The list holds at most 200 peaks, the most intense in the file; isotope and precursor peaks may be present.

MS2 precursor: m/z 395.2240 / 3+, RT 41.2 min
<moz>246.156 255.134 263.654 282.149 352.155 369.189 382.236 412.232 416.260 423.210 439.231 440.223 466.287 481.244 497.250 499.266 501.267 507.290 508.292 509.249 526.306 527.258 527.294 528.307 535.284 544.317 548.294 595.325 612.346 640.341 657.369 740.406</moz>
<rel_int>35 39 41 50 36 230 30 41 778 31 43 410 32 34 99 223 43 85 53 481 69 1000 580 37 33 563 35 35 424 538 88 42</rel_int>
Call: RPDASLQGLAR
Chance of being right: 99%
Mods: none
Elemental formula: C49H86N18O16
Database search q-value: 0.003
Precursor neutral mass: 1182.650 Da
Residues whose order the peaks leave open: R1-D3, G8-L9, A10-R11
Identified fragments: 246.156 [y2+], 352.155 [b3-NH3+], 369.189 [b3+], 412.232 [a4+], 416.260 [y4+], 440.223 [b4+], 509.249 [b5-H2O+], 527.258 [b5+], 527.294 [y5-NH3+], 544.317 [y5+], 612.346 [a6+], 640.341 [b6+]

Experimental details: Digestion protease: trypsin. Instrument: timsTOF HT.